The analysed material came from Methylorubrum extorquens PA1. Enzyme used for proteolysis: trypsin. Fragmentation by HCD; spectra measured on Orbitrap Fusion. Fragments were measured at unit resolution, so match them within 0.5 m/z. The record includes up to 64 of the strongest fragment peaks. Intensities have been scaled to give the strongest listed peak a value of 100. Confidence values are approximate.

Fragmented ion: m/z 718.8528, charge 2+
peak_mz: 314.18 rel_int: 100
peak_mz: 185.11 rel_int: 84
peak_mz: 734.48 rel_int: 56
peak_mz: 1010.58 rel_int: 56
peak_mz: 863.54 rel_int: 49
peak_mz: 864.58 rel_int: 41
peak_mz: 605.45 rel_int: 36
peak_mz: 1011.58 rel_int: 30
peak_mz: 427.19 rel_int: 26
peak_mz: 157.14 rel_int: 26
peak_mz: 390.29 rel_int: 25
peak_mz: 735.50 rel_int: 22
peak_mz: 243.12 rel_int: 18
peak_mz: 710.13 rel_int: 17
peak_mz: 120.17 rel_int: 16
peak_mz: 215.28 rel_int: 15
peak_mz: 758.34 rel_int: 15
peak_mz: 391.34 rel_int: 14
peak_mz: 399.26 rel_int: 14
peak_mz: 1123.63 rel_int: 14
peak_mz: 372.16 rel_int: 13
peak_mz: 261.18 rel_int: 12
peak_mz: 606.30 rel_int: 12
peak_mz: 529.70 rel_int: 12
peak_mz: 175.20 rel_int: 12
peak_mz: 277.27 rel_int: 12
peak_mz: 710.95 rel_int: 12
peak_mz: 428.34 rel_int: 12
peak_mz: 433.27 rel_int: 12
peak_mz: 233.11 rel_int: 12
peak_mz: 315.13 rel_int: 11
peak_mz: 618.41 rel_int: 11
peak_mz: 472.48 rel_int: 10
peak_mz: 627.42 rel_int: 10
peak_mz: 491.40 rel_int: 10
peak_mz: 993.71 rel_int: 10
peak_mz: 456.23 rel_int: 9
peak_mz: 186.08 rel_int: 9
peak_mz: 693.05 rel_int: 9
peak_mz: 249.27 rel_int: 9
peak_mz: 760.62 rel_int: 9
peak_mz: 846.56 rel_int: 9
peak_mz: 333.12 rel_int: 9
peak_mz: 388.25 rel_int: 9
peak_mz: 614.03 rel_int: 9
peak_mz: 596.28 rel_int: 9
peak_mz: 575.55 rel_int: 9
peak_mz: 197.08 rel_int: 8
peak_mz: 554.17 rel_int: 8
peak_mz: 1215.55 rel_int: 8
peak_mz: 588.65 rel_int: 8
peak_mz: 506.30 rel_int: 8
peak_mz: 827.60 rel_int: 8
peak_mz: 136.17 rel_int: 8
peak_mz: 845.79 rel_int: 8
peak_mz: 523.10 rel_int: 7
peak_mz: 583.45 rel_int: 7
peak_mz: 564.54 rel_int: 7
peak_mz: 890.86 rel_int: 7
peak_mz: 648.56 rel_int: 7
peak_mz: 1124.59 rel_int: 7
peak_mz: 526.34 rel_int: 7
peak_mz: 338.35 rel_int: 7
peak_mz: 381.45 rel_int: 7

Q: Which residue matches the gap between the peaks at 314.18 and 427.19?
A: gap=113.01; residue=leucine or isoleucine (L/I); residue mass=113.08

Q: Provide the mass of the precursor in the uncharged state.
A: 1435.691 Da; that is (m/z − 1.00728) times 2.

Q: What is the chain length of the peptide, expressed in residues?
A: It has 13 residues.

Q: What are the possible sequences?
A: LAELFEENTGASR
ID confidence: very strong, 99%

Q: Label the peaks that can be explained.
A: Imm-F at 120.17, a2 or y1-18 at 157.14, y1 at 175.20, b2 at 185.11, b3 at 314.18, y3 at 333.12, y4 at 390.29, a4 at 399.26, b4 at 427.19, y5 at 491.40, y6 at 605.45, y6 isotope at 606.30, p-18^2 at 710.13, y7 at 734.48, y7 isotope at 735.50, y8 at 863.54, y9 at 1010.58, y9 isotope at 1011.58, y10 at 1123.63, y10 isotope at 1124.59

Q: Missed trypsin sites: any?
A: Zero missed sites.

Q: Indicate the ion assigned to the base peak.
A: The peak at m/z 314.18 is the ion b3, which here means the first 3 residues (LAE), charge 1+.

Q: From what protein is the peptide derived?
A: Cobaltochelatase subunit CobT (cobT, A0AAX3WCK7), residues 612 to 624 (other genes whose proteins hold it: 1).